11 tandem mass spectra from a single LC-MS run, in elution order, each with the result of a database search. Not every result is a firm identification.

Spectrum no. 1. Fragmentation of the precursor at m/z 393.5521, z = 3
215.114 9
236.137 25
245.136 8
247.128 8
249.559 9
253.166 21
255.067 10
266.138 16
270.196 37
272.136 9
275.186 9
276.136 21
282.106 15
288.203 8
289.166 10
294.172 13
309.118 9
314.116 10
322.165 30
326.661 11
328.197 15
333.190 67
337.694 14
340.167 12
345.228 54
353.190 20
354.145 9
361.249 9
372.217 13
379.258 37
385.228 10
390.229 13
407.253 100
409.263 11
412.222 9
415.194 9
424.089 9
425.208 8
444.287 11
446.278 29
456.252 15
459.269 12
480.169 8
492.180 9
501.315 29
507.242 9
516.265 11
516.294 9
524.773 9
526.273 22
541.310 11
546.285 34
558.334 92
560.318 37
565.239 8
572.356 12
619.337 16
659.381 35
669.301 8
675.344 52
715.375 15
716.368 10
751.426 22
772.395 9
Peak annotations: y3 +TGR (333.190) | y4 +L (446.278) | y5 +N (560.318) | y6 +D (675.344) | y7 +P (772.395) | b2 +LR (270.196) | b3 +H (407.253) | b5 +PD (619.337) | y2-NH3 (215.114) | y9-NH3^2+ (524.773) | b2-NH3 (253.166) | b3-NH3 (390.229) | b6-H2O (715.375) | a3 (379.258)
Candidate: LRHPDNLTGR (confidence 99%)
Modified residues: none | Mass error: +2.4 ppm | Explained intensity: 36% | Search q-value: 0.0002

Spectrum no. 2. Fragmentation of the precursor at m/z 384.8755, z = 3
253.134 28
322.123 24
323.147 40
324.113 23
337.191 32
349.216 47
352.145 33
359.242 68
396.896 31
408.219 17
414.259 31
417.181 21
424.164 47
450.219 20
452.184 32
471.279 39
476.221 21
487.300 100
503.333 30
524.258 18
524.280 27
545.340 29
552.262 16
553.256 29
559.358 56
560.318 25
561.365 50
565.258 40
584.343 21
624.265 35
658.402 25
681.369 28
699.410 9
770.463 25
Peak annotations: y3 +IAR (359.242) | y5 +GA (487.300) | y6 +P (584.343) | y8 +SV (770.463) | b5-H2O (452.184)
Candidate: TGSHSVPGAIAR (confidence 90%)
Modified residues: none | Mass error: -0.0 ppm | Explained intensity: 22% | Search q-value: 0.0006

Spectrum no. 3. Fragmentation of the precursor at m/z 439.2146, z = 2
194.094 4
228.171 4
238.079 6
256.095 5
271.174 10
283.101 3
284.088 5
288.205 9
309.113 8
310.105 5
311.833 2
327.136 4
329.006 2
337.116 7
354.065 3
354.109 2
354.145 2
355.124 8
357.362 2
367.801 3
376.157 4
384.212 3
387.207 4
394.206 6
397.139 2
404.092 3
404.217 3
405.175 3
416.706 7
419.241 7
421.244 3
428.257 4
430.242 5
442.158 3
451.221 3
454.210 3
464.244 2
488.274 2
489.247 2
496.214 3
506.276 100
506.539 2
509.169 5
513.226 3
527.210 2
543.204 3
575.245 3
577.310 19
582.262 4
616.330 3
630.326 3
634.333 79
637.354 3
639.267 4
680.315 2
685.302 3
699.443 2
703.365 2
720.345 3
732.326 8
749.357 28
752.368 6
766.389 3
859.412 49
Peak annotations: y2 +LR (288.205) | y3 +M (419.241) | y4 +S (506.276) | y5 +A (577.310) | y6 +G (634.333) | y7 +D (749.357) | y2-NH3 (271.174) | y4-NH3 (489.247) | y6-H2O (616.330) | y7-NH3 (732.326) | b3-H2O (283.101) | b3-NH3 (284.088) | b4-H2O (354.145) | b4-NH3 (355.124) | b5-NH3 (442.158) | b7-H2O (685.302)
Candidate: QDGASMLR (confidence 99%)
Modified residues: none | Mass error: +2.6 ppm | Explained intensity: 58% | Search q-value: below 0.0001

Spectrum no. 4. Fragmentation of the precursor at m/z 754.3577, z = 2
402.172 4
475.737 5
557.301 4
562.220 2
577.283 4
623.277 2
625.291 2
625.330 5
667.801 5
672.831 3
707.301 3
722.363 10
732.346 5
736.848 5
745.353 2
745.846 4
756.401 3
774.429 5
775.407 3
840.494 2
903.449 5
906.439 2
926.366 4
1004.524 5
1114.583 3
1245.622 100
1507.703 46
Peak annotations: y8 (903.449) | y11 +DKV (1245.622) | y7-H2O (756.401) | y10-NH3^2+ (557.301) | parent-H2O^2+ (745.353) | parent-NH3^2+ (745.846) | parent (1507.703)
Candidate: M[Oxidation]DDKVETGNIDVR (confidence 60%) or none of these (confidence 40%)

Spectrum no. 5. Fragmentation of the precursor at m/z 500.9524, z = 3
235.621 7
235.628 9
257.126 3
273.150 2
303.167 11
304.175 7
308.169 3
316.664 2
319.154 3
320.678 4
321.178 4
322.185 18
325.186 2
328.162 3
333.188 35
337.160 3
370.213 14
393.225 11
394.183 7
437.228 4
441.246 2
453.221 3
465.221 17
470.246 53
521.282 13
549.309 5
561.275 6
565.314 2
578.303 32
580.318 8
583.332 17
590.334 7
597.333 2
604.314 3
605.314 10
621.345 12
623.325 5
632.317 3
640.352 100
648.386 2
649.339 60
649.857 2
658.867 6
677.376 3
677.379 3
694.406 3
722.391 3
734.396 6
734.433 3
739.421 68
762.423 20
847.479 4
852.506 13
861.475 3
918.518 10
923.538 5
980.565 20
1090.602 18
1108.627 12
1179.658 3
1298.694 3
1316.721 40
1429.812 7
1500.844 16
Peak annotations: y3 +GTR (333.188) | y4 +H (470.246) | y4^2+ (235.628) | y5 +L (583.332) | y6 +G (640.352) | y6^2+ (320.678) | y7 +V (739.421) | y7^2+ (370.213) | y8 +I (852.506) | y9 +A (923.538) | y10 +G (980.565) | y11 +Q (1108.627) | y12 +A (1179.658) | y12^2+ (590.334) | y13 +H (1316.721) | y13^2+ (658.867) | y14 +L (1429.812) | b3 +ALH (322.185) | b4 +A (393.225) | b5 +Q (521.282) | b6 +G (578.303) | b7 +A (649.339) | b8 +I (762.423) | b10 +VG (918.518) | y4-NH3 (453.221) | y5-H2O (565.314) | y6-NH3 (623.325) | y7-NH3 (722.391) | y11-H2O (1090.602) | y13-H2O (1298.694) | y13-H2O^2+ (649.857) | b3-H2O (304.175) | b6-NH3 (561.275) | b7-NH3 (632.317) | b7-NH3^2+ (316.664) | a7 (621.345) | a8 (734.433) | parent (1500.844) | internal-AQG (257.126) | internal-GLH (308.169) | internal-AQGA (328.162) | internal-HAQ (337.160) | internal-HAQG (394.183)
Candidate: ALHAQGAIVGLHGTR (confidence 99%)
Modified residues: none | Mass error: +2.2 ppm | Explained intensity: 87% | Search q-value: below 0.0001

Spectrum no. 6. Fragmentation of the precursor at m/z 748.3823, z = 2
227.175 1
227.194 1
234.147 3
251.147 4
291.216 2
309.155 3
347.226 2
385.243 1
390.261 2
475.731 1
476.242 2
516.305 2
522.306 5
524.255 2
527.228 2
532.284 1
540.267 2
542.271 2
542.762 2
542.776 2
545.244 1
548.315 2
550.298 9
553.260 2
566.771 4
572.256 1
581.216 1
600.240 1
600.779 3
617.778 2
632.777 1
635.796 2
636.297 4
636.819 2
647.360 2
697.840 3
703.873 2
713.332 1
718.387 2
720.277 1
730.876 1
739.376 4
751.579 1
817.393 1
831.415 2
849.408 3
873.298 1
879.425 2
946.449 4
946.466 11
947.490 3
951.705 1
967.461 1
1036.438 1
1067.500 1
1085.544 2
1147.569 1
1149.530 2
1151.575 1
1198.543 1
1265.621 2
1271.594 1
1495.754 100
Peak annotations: y2 +SK (234.147) | y3 +L (347.226) | y8 (849.408) | y9 +P (946.466) | y10^2+ +H (542.271) | y11 +D (1198.543) | b2 +LL (227.175) | b5 +ADH (550.298) | b6 +P (647.360) | b7 +A (718.387) | b11 (1149.530) | y8-H2O (831.415) | b5-H2O (532.284) | a5 (522.306) | parent-H2O^2+ (739.376) | parent (1495.754) | y10^2+ iso1 (542.776)
Candidate: LLADHPAC[Carbamidomethyl]AEALSK (confidence 99%)
Modified residues: carbamidomethylation on C8 | Mass error: -0.0 ppm | Explained intensity: 64% | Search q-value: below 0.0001

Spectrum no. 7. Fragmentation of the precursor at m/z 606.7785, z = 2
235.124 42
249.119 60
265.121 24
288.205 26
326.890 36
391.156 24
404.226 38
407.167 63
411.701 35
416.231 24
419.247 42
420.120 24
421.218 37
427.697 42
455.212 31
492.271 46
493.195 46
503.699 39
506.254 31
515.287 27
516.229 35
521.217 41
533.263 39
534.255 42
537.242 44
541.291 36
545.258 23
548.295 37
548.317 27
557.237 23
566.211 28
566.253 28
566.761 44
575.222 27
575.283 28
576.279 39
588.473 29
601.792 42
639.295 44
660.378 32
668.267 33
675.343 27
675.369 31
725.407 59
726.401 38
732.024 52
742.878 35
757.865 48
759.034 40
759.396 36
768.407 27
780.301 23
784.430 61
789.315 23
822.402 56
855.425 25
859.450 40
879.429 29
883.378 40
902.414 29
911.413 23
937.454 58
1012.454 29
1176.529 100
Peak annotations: y2 +LR (288.205) | y3 +M (419.247) | y6 +GAQ (675.369) | y7 +M[Oxidation] (822.402) | y7^2+ (411.701)
Candidate: FENM[Oxidation]GAQMLR (confidence 90%)
Modified residues: oxidation on M4 | Mass error: -0.2 ppm | Explained intensity: 8% | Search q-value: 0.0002

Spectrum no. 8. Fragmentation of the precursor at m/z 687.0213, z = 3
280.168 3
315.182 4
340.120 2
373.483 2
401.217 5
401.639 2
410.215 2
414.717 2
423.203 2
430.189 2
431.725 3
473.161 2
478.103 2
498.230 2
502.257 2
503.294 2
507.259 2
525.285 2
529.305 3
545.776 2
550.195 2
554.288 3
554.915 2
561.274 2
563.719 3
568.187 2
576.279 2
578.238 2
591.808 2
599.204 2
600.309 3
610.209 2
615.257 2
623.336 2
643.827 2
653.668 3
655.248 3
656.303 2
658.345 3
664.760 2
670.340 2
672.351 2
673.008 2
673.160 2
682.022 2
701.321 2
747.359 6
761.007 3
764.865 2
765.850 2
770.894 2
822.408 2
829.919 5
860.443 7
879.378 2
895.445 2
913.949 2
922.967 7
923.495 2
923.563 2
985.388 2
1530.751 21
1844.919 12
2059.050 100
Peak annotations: y4 (503.294) | y6 +DE (747.359) | y7 +L (860.443) | y9^2+ +TE (545.776) | y13 (1530.751) | y14^2+ +K (829.919) | y15 +W (1844.919) | y15^2+ (922.967) | b3 +TIW (401.217) | b4 +K (529.305) | b10^2+ (600.309) | y15-H2O^2+ (913.949) | parent (2059.050)
Candidate: TIWKPQTNTELDEEKAR (confidence 90%)
Modified residues: none | Mass error: +1.9 ppm | Explained intensity: 61% | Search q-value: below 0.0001

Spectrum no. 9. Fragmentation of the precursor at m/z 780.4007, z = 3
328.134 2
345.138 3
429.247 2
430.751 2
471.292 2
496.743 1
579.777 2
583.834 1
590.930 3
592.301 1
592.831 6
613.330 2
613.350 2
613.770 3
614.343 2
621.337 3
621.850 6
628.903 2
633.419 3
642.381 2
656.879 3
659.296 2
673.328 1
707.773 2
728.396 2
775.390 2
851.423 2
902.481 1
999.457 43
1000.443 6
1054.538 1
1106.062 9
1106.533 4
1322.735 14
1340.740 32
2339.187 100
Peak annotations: y6 (673.328) | y9 +PND (999.457) | y21^2+ (1106.062) | b5 (613.350) | b11^2+ (592.831) | b12^2+ +G (621.337) | b13 +V (1340.740) | b20^2+ (1054.538) | b11-H2O^2+ (583.834) | b13-H2O (1322.735) | parent (2339.187)
Candidate: KLEELKDGATVGVPNDPTNEGR (confidence 90%)
Modified residues: none | Mass error: +1.6 ppm | Explained intensity: 78% | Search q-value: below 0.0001

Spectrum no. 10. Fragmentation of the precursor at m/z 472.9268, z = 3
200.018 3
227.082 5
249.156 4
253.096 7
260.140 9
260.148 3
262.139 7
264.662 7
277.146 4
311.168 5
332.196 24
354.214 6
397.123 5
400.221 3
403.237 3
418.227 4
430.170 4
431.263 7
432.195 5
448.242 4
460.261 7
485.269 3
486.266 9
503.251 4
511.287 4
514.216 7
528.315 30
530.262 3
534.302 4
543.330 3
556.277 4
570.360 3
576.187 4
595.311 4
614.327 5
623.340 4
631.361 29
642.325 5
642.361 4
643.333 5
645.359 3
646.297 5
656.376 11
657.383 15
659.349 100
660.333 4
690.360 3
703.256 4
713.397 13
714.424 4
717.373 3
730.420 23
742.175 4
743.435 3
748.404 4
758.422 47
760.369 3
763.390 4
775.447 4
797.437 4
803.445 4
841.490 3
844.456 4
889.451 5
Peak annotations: y3 +NAK (332.196) | y4 +V (431.263) | y5 +P (528.315) | y5^2+ (264.662) | b5 (659.349) | b6 +V (758.422) | b7 +M (889.451) | y5-NH3 (511.287) | b5-NH3 (642.325) | a5 (631.361) | internal-PYLE (503.251)
Candidate: RPYLEVMPVNAK (confidence 90%)
Modified residues: none | Mass error: -0.7 ppm | Explained intensity: 48% | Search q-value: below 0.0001

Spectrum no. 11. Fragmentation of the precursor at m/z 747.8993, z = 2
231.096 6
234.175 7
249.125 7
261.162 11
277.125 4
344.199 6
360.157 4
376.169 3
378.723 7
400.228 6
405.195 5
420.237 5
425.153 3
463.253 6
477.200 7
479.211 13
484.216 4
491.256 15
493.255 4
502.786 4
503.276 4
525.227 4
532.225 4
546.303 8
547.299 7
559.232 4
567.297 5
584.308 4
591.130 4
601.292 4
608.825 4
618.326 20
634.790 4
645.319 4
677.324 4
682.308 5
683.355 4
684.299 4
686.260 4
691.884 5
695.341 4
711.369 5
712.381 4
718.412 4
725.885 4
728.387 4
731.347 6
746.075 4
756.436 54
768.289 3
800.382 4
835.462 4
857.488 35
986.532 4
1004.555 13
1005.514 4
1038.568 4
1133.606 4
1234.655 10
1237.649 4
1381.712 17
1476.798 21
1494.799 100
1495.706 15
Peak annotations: y5 (546.303) | y7 +PL (756.436) | y7^2+ (378.723) | y8 +T (857.488) | y9 +F (1004.555) | y9^2+ (502.786) | y10 +E (1133.606) | y10^2+ (567.297) | y11 +T (1234.655) | y12 +F (1381.712) | b2 +LF (261.162) | b4 +TE (491.256) | y3-H2O (400.228) | y8-H2O^2+ (420.237) | y9-H2O (986.532) | y11-H2O^2+ (608.825) | b3-H2O (344.199) | parent (1494.799)
Candidate: LFTEFTPLAGDRK (confidence 99%)
Modified residues: none | Mass error: -2.5 ppm | Explained intensity: 55% | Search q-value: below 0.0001

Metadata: Organism(s): Brucella abortus. Recorded for this sample: material: cell lysate; extract: Strep-tag affinity pull-down of MpcA (MagStrep XT beads). The protein sample was treated with trypsin for digestion. Measurements were performed with timsTOF Pro as the instrument.